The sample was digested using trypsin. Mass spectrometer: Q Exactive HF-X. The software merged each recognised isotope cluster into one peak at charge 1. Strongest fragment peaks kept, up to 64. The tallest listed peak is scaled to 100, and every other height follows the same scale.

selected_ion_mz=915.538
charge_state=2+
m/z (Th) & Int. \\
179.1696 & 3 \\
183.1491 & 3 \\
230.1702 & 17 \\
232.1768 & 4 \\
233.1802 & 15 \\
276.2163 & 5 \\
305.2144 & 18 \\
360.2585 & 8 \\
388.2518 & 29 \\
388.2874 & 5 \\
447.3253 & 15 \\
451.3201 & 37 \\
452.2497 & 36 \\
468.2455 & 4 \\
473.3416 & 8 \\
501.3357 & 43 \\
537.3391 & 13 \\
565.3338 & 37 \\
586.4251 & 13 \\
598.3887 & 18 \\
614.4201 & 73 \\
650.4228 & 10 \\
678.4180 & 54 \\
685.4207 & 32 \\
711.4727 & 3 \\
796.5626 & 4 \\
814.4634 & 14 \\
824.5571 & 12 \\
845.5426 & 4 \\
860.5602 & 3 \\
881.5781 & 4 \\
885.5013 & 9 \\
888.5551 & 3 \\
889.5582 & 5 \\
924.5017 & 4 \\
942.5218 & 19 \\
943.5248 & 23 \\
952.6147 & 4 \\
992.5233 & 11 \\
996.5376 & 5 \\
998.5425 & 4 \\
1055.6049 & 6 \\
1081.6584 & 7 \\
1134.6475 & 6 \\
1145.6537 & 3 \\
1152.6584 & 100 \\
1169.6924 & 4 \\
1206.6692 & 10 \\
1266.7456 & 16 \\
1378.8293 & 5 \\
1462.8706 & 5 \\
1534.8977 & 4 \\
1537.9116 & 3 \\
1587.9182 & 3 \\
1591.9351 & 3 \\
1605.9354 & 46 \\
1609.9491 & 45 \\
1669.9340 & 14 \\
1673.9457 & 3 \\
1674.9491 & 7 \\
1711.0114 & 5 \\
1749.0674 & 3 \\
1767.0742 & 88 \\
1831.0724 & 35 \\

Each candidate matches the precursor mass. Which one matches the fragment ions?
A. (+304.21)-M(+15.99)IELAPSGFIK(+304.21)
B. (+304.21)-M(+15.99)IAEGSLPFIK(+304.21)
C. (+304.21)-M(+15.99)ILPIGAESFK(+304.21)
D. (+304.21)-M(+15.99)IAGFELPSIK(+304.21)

C fits best. Counting the matched b and y ions gives 5 for A, 5 for B, 14 for C and 4 for D.

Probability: 0.99
Interpreted peaks:
| m/z | ion |
|---|---|
| 305.2144 | tag ion |
| 451.3201 | y1 |
| 452.2497 | b1 |
| 468.2455 | int. PIGAE |
| 501.3357 | b2-CH4SO |
| 537.3391 | a2 |
| 565.3338 | b2 |
| 598.3887 | y2 |
| 614.4201 | b3-CH4SO |
| 650.4228 | a3 |
| 678.4180 | b3 |
| 685.4207 | y3 |
| 711.4727 | b4-CH4SO |
| 814.4634 | y4 |
| 824.5571 | b5-CH4SO |
| 860.5602 | a5 |
| 881.5781 | b6-CH4SO |
| 885.5013 | y5 |
| 888.5551 | b5 |
| 942.5218 | y6 |
| 943.5248 | y6 isotope |
| 952.6147 | b7-CH4SO |
| 1055.6049 | y7 |
| 1081.6584 | b8-CH4SO |
| 1134.6475 | y8-H2O |
| 1145.6537 | b8 |
| 1152.6584 | y8 |
| 1378.8293 | y10 |